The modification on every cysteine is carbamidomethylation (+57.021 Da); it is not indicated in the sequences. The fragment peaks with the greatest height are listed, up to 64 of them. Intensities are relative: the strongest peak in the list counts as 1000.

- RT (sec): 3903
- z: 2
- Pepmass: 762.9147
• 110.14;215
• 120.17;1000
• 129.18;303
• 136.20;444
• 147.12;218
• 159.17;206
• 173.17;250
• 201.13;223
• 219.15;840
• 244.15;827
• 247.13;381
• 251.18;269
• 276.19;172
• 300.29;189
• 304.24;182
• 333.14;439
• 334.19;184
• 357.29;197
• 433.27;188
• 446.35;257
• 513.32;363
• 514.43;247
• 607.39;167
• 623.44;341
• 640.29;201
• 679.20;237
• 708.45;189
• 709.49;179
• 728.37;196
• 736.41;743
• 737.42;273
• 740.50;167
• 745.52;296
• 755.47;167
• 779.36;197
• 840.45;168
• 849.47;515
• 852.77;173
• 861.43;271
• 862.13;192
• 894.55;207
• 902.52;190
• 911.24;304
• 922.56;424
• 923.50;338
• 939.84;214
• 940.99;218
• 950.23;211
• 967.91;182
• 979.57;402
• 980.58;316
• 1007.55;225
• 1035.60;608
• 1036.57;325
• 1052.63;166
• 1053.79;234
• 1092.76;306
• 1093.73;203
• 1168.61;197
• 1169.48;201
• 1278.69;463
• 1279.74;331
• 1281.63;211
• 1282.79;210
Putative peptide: FVGELGWELHIPK
Probability: 99%
PTMs: none; Explained intensity: 42%; Bond coverage: 10 of 12; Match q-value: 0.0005; From protein: Sarcosine dehydrogenase, mitochondrial (SARDH, Q9UL12); Position in protein: 729-741; Precursor neutral mass: 1523.815 Da; Cleavage: one end was not made by the enzyme; Order not shown by the fragments: F1-V2, L9-H10
Matched peaks:
147.12: y1 +K
244.15: y2 +P
357.29: y3 +I
607.39: y5 +LH
736.41: y6 +E
922.56: y7 +W
979.57: y8 +G
1092.76: y9 +L
1278.69: y11 +GE
247.13: b2 +FV
304.24: b3 +G
433.27: b4 +E
1168.61: b10
1281.63: b11 +I
129.18: y1-H2O
219.15: a2
276.19: a3
110.14: Imm-H
159.17: Imm-W
737.42: y6 isotope
980.58: y8 isotope
1093.73: y9 isotope
1279.74: y11 isotope
1282.79: b11 isotope

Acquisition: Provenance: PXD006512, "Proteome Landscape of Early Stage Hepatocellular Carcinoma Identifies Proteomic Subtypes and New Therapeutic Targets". Origin (species): Homo sapiens. The protein sample was treated with trypsin for digestion. Note that the data were acquired on Orbitrap Fusion with HCD fragmentation. Fragment masses are of low resolution, good to about 0.5 m/z.